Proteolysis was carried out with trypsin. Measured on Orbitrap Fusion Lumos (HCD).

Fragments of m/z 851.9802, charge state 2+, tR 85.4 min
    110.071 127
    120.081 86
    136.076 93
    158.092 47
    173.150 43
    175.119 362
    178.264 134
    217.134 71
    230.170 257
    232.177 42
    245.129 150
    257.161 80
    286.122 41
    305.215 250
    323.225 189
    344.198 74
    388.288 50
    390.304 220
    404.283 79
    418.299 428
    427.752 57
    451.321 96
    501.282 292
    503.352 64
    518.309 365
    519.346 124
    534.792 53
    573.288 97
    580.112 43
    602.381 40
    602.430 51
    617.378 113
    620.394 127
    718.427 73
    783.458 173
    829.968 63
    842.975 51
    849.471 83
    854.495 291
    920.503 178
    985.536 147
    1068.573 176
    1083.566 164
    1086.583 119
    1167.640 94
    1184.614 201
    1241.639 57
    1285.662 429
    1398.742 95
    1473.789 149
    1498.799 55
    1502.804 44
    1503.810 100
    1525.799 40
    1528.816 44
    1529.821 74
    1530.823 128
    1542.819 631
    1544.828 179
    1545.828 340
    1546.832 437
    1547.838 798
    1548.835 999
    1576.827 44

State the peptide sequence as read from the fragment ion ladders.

For precursor m/z 851.9802 and charge 2+: neutral mass 1701.946 Da.

Here is the y series, read from the C-terminus and starting from water plus a proton (19.018):
y1 175.119: +156.101 = R
y 518.309: +343.190 = unidentified residues
y 617.378: +99.069 = V
y 718.427: +101.049 = T
y 849.471: +131.044 = M
y 920.503: +71.032 = A
y 1083.566: +163.063 = Y
y 1184.614: +101.048 = T
y 1285.662: +101.048 = T
Last y ion to MH+: 417.29 = L/I with the terminal +304.21

Here is the b series, read from the N-terminus and starting from a proton (1.007):
b1 418.299: +417.292 = L/I with the terminal +304.21
b2 519.346: +101.047 = T
b3 620.394: +101.048 = T
b4 783.458: +163.064 = Y
b5 854.495: +71.037 = A
b6 985.536: +131.041 = M
b7 1086.583: +101.047 = T

Partial sequence: (tmtpro)-LTTYAMTV[343.190]R. L = Leu or Ile.

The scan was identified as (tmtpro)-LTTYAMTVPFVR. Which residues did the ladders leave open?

343.190: PFV, 343.190 by calculation
Its calculated mass is 1701.945 Da, and the precursor gives 1701.946.

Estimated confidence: 99%
Peaks accounted for: 1285.66 -> y_11, 418.30 -> b_1, 518.31 -> y_4, 175.12 -> y_1, 501.28 -> y_4-NH3, 854.50 -> b_5, 305.22 -> tag ion, 390.30 -> a_1, 1184.61 -> y_10, 920.50 -> y_8, 1068.57 -> b_7-H2O, 783.46 -> b_4, 1083.57 -> y_9, 245.13 -> internal-PF, 985.54 -> b_6, 620.39 -> b_3, 519.35 -> b_2, 1086.58 -> b_7, 617.38 -> y_5, 1167.64 -> b_8-H2O, 136.08 -> Imm-Y, 120.08 -> Imm-F, 849.47 -> y_7, 257.16 -> y_2-NH3, 344.20 -> internal-VPF, 718.43 -> y_6, 217.13 -> internal-PF-CO, 842.98 -> p-H2O^2, 158.09 -> y_1-NH3, 602.38 -> b_3-H2O